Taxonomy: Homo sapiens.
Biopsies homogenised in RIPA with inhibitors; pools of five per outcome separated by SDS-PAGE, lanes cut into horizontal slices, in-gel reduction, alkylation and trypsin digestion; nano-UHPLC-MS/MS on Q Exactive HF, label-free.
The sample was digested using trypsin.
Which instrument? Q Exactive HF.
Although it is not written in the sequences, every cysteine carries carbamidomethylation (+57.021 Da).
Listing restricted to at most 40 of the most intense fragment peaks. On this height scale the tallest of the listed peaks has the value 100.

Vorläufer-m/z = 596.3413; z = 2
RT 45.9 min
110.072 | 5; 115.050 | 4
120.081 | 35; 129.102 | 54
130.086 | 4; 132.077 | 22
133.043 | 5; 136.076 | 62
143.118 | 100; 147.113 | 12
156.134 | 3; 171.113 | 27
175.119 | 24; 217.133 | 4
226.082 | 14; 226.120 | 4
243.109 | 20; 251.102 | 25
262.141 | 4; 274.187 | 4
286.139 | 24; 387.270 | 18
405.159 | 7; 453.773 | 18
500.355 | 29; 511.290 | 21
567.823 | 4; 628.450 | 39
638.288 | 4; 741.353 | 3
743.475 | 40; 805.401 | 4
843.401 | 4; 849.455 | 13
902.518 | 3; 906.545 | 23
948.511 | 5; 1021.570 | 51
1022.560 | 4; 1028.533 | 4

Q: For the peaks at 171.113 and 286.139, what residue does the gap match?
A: Gap: 115.026 | Match: aspartate (D) | Residue mass: 115.027

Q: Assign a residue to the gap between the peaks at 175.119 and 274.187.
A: The step is 99.068; valine (V) has residue mass 99.068 and matches it.

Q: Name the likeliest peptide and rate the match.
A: GIDYDKLIVR (99%)

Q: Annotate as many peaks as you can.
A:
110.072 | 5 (none); 115.050 | 4 (none)
120.081 | 35 (none); 129.102 | 54 (none)
130.086 | 4 (none); 132.077 | 22 (none)
133.043 | 5 (none); 136.076 | 62 (immonium Y)
143.118 | 100 (a2); 147.113 | 12 (none)
156.134 | 3 (none); 171.113 | 27 (b2)
175.119 | 24 (y1); 217.133 | 4 (none)
226.082 | 14 (none); 226.120 | 4 (none)
243.109 | 20 (none); 251.102 | 25 (none)
262.141 | 4 (none); 274.187 | 4 (y2)
286.139 | 24 (b3); 387.270 | 18 (y3)
405.159 | 7 (none); 453.773 | 18 (y7++)
500.355 | 29 (y4); 511.290 | 21 (y8++)
567.823 | 4 (y9++); 628.450 | 39 (y5)
638.288 | 4 (none); 741.353 | 3 (none)
743.475 | 40 (y6); 805.401 | 4 (b7)
843.401 | 4 (none); 849.455 | 13 (none)
902.518 | 3 (none); 906.545 | 23 (y7)
948.511 | 5 (none); 1021.570 | 51 (y8)
1022.560 | 4 (none); 1028.533 | 4 (none)